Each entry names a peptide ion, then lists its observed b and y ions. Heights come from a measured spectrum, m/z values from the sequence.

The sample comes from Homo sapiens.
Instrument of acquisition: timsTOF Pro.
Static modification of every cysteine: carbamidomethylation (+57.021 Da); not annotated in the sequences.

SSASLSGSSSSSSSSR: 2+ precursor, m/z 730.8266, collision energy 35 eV
333.140: 100 b4+;
436.215: 12 y4+;
446.225: 31 b5+;
523.247: 55 y5+;
533.257: 92 b6+;
610.279: 98 y6+;
677.310: 44 b8+;
697.311: 82 y7+;
764.342: 93 b9+;
784.343: 14 y8+;
871.375: 31 y9+;
928.397: 88 y10+;
1015.429: 44 y11+;
1112.470: 44 b13+;
1286.582: 16 y14+

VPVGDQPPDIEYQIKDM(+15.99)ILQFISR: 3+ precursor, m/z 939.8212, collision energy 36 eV
468.245: 23 b5+;
596.304: 97 b6+;
633.847: 62 y10++;
650.362: 74 y5+;
693.357: 29 b7+;
790.409: 41 b8+;
835.950: 64 y13++;
876.530: 25 y7+;
1018.520: 40 b10+;
1028.009: 100 b18++;
1084.551: 61 b19++;
1111.580: 55 y18++;
1147.563: 25 b11+;
1175.609: 39 y19++;
1261.633: 24 y21++

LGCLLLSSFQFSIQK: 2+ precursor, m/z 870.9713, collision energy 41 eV
331.143: 100 b3+;
444.228: 48 b4+;
475.287: 72 y4+;
557.312: 56 b5+;
622.356: 18 y5+;
670.396: 35 b6+;
750.414: 34 y6+;
844.460: 17 b8+;
897.483: 38 y7+;
984.515: 22 y8+;
1071.547: 21 y9+;
1184.631: 8 y10+;
1297.715: 39 y11+;
1410.799: 47 y12+

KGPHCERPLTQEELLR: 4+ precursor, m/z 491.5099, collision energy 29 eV
288.203: 67 y2+;
355.158: 35 b6++;
401.287: 51 y3+;
420.235: 23 b4+;
433.208: 44 b7++;
530.330: 100 y4+;
538.277: 51 b9++;
580.266: 44 b5+;
588.801: 39 b10++;
627.862: 26 y10++;
652.830: 33 b11++;
659.372: 58 y5+;
692.383: 40 y11++;
709.309: 30 b6+;
717.351: 13 b12++;
772.398: 41 y12++;
787.431: 27 y6+;
838.415: 35 b14++;
840.928: 48 y13++;
888.479: 16 y7+;
1001.563: 39 y8+;
1075.547: 15 b9+

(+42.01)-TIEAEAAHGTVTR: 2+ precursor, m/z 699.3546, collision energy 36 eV
257.150: 50 b2+;
533.304: 58 y5+;
586.272: 52 b5+;
657.309: 57 b6+;
670.363: 100 y6+;
741.400: 49 y7+;
812.437: 44 y8+;
941.480: 10 y9+;
1012.517: 30 y10+;
1023.474: 25 b10+;
1141.560: 11 y11+

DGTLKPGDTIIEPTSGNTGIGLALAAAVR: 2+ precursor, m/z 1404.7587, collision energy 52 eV
387.187: 100 b4+;
515.282: 65 b5+;
784.384: 19 b8+;
841.525: 19 y9+;
885.431: 57 b9+;
1240.642: 46 b12+